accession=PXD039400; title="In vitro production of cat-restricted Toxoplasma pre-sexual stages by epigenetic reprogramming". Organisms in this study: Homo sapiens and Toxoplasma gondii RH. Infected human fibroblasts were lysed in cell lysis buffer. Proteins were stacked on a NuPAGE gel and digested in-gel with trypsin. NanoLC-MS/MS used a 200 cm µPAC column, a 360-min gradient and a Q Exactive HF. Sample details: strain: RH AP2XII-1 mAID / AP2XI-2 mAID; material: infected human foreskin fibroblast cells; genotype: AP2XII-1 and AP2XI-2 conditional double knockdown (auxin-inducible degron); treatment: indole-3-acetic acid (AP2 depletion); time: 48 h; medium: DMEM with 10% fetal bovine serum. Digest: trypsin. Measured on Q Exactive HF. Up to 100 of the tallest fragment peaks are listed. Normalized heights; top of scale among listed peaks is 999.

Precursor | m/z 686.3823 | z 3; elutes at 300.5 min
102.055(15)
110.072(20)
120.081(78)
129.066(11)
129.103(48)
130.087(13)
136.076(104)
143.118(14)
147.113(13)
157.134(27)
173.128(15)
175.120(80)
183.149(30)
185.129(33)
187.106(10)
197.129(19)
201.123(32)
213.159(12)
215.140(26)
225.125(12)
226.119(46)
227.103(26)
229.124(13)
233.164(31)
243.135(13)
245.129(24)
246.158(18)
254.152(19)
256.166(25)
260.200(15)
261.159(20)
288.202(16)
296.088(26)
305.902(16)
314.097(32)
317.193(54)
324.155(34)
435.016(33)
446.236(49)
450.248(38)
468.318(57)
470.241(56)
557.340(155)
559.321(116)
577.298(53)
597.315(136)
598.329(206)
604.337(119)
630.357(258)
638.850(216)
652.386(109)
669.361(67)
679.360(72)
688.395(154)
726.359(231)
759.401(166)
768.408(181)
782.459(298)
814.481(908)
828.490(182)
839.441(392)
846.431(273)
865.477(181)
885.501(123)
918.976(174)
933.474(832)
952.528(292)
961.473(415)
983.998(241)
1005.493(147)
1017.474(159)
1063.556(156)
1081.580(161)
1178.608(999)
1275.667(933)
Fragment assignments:
- 175.12: y1 +R
- 450.25: y3 +FQ
- 597.32: y4 +F
- 726.36: y5 +E
- 839.44: y6 +L
- 952.53: y7 +L
- 1081.58: y8 +E
- 1178.61: y9 +P
- 1275.67: y10 +P
- 185.13: b2 +AL
- 557.34: b5 +KPF
- 782.46: b7 +PQ
- 1063.56: y8-H2O
- 197.13: b4-NH3^2+
- 157.13: a2
- 324.16: internal PPE
- 470.24: internal PFPQ
- 102.06: immonium E
- 120.08: immonium F
Proposed sequence: ALKPFPQPPELLEFFQR
How sure: near certain
Mass error: +5.1 ppm; Matched intensity: 40%; Bond coverage: 11 of 16; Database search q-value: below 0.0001
Likely interfering peptide: KRADVDEFPGVAHLVSDEYEQISSEALEAAR/5 at m/z 687.14, with y2 246.16, y3 317.19, y4 446.24, y5 559.32, y6 630.36, y7 759.40, y8 846.43, b8 961.47